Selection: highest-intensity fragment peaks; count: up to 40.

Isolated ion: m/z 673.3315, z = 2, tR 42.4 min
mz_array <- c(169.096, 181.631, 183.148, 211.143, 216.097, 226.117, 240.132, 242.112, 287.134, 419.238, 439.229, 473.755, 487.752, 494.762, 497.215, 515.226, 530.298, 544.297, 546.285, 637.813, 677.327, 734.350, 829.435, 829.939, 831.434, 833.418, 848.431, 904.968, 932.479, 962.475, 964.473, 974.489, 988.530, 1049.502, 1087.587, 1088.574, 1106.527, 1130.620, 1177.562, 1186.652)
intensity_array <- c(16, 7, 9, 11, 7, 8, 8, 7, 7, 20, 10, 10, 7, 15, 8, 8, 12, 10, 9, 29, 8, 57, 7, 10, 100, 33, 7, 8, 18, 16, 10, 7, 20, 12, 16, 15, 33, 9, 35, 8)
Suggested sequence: APAGSMPSIDFPR 99%
PTMs: none | Formula: C59H92N16O18S | Bond coverage: 7 of 12 | From protein: Serine/threonine protein kinase KIN1 (KIN1, P13185) | Protein positions: 875-887
Assigned peaks: 169.096: b2 | 216.097: internal AGS | 226.117: internal PAG | 240.132: b3 | 419.238: y3 | 497.215: b6-H2O | 515.226: b6 | 637.813: y12++ | 831.434: y7 | 962.475: y8 | 1049.502: y9 | 1106.527: y10 | 1177.562: y11

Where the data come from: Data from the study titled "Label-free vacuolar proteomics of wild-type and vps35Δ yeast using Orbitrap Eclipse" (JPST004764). The sample analysed here came from Saccharomyces cerevisiae. Sample details: strain: BY4741; material: isolated vacuoles; genotype: vps35 deletion; time: stationary phase. The proteins were cleaved with trypsin. Fragmentation: HCD; instrument: Orbitrap Eclipse.